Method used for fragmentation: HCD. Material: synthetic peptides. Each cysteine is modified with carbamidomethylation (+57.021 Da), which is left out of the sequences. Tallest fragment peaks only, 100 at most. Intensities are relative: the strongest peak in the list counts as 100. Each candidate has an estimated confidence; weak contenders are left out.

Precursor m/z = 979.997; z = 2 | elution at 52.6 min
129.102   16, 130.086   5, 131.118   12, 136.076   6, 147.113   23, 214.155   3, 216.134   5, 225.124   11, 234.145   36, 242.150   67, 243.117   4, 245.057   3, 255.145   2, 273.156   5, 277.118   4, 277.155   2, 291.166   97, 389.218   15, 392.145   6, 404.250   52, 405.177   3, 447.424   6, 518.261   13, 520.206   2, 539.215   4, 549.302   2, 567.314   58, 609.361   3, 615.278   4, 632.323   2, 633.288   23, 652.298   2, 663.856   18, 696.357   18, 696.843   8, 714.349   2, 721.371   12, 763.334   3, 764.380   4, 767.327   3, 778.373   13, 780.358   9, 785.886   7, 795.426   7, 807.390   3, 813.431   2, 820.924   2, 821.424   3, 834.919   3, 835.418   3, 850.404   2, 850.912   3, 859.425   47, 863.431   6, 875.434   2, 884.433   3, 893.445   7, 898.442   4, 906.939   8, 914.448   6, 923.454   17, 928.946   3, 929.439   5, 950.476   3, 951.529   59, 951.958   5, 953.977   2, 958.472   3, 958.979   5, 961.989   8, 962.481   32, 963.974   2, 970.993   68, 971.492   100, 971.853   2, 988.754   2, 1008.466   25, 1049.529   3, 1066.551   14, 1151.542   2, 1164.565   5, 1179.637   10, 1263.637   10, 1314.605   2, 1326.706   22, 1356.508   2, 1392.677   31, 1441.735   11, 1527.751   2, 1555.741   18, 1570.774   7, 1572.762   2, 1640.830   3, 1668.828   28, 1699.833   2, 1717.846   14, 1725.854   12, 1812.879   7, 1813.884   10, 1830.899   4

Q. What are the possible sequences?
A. LQFEDFIDRVEYLGSK
How sure: secure, 99%

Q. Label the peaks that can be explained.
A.
* 129.102 = y1-H2O
* 130.086 = y1-NH3
* 136.076 = immonium Y
* 147.113 = y1
* 214.155 = a2
* 216.134 = y2-H2O
* 225.124 = b2-NH3
* 234.145 = y2
* 242.150 = b2
* 273.156 = y3-H2O
* 277.118 = int. FE
* 277.155 = int. YL
* 291.166 = y3
* 389.218 = b3
* 392.145 = int. FED
* 404.250 = y4
* 405.177 = int. QFE
* 518.261 = b4
* 520.206 = int. QFED
* 539.215 = int. FEDF
* 549.302 = y5-H2O
* 567.314 = y5
* 615.278 = b5-H2O
* 632.323 = b10^2
* 633.288 = b5
* 663.856 = y11^2
* 696.357 = y6
* 696.843 = b11^2
* 721.371 = y12^2
* 763.334 = b6-NH3
* 778.373 = b12^2
* 780.358 = b6
* 785.886 = y13^2
* 795.426 = y7
* 834.919 = b13^2
* 835.418 = b13^2 iso1
* 850.912 = y14-NH3^2
* 859.425 = y14^2
* 863.431 = b14^2
* 875.434 = b7-H2O
* 893.445 = b7
* 906.939 = b15^2
* 914.448 = y15-H2O^2
* 923.454 = y15^2
* 951.529 = y8
* 970.993 = precursor-H2O^2
* 971.492 = precursor-NH3^2
* 1008.466 = b8
* 1049.529 = y9-NH3
* 1066.551 = y9
* 1164.565 = b9
* 1179.637 = y10
* 1263.637 = b10
* 1326.706 = y11
* 1392.677 = b11
* 1441.735 = y12
* 1527.751 = a12
* 1555.741 = b12
* 1570.774 = y13
* 1640.830 = a13
* 1668.828 = b13
* 1699.833 = y14-H2O
* 1717.846 = y14
* 1725.854 = b14
* 1812.879 = b15
* 1813.884 = b15 iso1